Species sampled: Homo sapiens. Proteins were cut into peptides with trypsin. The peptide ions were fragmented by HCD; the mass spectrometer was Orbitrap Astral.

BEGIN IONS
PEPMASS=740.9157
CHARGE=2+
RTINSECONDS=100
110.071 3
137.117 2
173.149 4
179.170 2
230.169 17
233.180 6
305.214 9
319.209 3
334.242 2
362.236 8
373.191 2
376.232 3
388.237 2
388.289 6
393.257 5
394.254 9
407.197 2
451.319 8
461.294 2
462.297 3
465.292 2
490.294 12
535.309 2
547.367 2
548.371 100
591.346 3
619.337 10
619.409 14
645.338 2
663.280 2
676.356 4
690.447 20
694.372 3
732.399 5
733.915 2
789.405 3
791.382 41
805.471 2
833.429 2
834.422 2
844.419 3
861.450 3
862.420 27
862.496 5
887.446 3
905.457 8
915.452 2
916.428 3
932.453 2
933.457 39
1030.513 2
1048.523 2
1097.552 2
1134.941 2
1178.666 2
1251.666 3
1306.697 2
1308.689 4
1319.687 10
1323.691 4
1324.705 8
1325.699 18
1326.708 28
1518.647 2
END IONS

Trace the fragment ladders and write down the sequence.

The precursor sits at m/z 740.9157 with charge 2+, so the neutral mass is 1479.817 Da.

y ladder (C-terminus first), start = water + proton (19.018):
y1 451.319: +432.301 = K(+304.21)
y2 548.371: +97.052 = P
y3 619.409: +71.038 = A
y4 690.447: +71.038 = A
y5 805.471: +115.024 = D
y6 862.496: +57.025 = G
From the final y ion to the full peptide (MH+): 618.33 = a gap that may be Q + W, after taking off the terminal +304.21 (this step gives no order)

b series, read from the N-terminus, starting from a proton (1.007):
b1 362.236: +361.229 = G with the terminal +304.21
b2 490.294: +128.058 = Q
b3 619.337: +129.043 = E
b4 676.356: +57.019 = G
b5 791.382: +115.026 = D
b6 862.420: +71.038 = A
b7 933.457: +71.037 = A
b8 1030.513: +97.056 = P
MH+ - H2O - last b ion: 432.30 = K(+304.21)

We match the spectrum to (+304.21)-GQEGDAAPK(+304.21), calculated mass 1479.818 Da.

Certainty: almost certain, 99%
Peak assignments: 305.214: cleaved tag; 334.242: a1; 362.236: b1; 451.319: y1; 462.297: a2; 490.294: b2; 548.371: y2; 591.346: a3; 619.337: b3; 619.409: y3; 676.356: b4; 690.447: y4; 732.399: p-NH3++; 791.382: b5; 805.471: y5; 834.422: a6; 844.419: b6-H2O; 862.420: b6; 862.496: y6; 905.457: a7; 915.452: b7-H2O; 916.428: b7-NH3; 933.457: b7; 1030.513: b8